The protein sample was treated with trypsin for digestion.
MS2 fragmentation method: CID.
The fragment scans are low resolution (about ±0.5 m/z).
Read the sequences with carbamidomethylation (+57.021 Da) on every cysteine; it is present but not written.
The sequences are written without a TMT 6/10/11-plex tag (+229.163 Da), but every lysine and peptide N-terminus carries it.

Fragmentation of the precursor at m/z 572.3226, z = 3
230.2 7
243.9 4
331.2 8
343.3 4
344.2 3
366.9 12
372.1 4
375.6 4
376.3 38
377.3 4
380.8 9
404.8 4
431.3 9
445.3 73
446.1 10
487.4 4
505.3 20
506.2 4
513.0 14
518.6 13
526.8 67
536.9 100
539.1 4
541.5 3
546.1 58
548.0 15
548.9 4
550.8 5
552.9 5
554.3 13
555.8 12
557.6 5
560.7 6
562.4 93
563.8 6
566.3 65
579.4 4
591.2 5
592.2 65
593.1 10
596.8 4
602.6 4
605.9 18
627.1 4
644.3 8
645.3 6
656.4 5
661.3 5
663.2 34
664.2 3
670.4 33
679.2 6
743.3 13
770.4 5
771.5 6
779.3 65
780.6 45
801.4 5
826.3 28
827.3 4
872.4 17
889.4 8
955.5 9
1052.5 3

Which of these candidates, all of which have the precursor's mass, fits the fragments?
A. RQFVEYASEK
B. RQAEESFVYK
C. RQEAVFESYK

(A)
Per candidate, the matched b and y ions number 16 for A, 5 for B and 4 for C.

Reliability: 0.99
Peak labels: {"331.2": "b3++", "376.3": "y1", "377.3": "y1 M+1", "380.8": "b4++", "445.3": "b5++", "505.3": "y2", "506.2": "y2 M+1", "518.6": "y7-H2O++ or b6-NH3++", "526.8": "b6++", "562.4": "b7++", "566.3": "parent-H2O+++", "592.2": "y3", "593.1": "y3 M+1", "605.9": "b8++", "644.3": "b3-NH3", "661.3": "b3", "663.2": "y4", "664.2": "y4 M+1", "670.4": "b9++", "743.3": "b4-NH3", "826.3": "y5", "827.3": "y5 M+1", "872.4": "b5-NH3", "889.4": "b5", "955.5": "y6", "1052.5": "b6"}